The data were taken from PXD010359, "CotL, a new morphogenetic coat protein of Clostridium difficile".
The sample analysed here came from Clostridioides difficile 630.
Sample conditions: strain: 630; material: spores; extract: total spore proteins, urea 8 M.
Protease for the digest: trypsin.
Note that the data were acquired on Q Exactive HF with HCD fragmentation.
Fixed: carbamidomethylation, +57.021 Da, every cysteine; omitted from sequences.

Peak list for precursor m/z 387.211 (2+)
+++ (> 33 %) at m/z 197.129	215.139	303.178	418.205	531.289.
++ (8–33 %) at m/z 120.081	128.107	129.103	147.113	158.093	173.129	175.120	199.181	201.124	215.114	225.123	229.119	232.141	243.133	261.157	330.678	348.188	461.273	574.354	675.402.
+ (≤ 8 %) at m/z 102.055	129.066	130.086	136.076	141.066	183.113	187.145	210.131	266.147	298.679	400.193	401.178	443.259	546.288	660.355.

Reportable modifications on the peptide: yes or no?
The answer is no.

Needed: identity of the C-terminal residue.
Arginine, symbol R.

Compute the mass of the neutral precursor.
The calculation (m/z − 1.00728) × 2 returns 772.407 Da.

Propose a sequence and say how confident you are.
ELLDAGR, probability 99%

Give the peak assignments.
a1 (102.055), internal AG (129.066), y1-NH3 (158.093), y1 (175.120), internal LD-CO (201.124), y2-NH3 (215.114), a2 (215.139), b2-H2O (225.123), internal LD (229.119), y2 (232.141), b2 (243.133), y5^2 (266.147), y3 (303.178), y4-H2O (400.193), y4-NH3 (401.178), y4 (418.205), y5 (531.289)

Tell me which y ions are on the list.
y1, y2, y3, y4 and y5.

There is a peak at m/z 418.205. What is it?
m/z 418.205 corresponds to y4, i.e. the last 4 residues (DAGR), charge 1+.